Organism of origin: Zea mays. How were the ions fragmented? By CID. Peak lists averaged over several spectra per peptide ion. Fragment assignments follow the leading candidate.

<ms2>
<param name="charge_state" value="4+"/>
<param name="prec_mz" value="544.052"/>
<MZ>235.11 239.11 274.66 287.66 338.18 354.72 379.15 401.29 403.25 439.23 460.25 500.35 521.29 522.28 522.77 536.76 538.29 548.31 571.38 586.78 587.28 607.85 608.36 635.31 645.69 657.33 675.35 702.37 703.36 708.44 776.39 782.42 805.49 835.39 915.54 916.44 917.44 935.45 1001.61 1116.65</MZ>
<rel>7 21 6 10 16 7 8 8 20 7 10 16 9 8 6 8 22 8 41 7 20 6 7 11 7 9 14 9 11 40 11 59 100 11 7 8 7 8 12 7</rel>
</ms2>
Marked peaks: {"PH internal": 235.11, "b(2)": 239.11, "b(3)": 338.18, "y(6)++": 354.72, "y(3)": 401.29, "y(7)++": 403.25, "ISHT internal": 439.23, "y(4)": 500.35, "b(5)": 538.29, "y(5)": 571.38, "b(11)++": 586.78, "b(12)++": 635.31, "y(18)+++": 645.69, "b(6)-H2O": 657.33, "b(6)": 675.35, "y(6)": 708.44, "b(7)": 776.39, "y(7)": 805.49, "y(9)": 1001.61, "y(10)": 1116.65}
ID: THVISHTPSPDPVPHAVLLR
ID confidence: almost certain, 99%
Calculated mass: 2172.1804 Da; Explained intensity: 63%; Residues the ladder does not order: T1-H2, I4-S5, P8-P10, L18-R20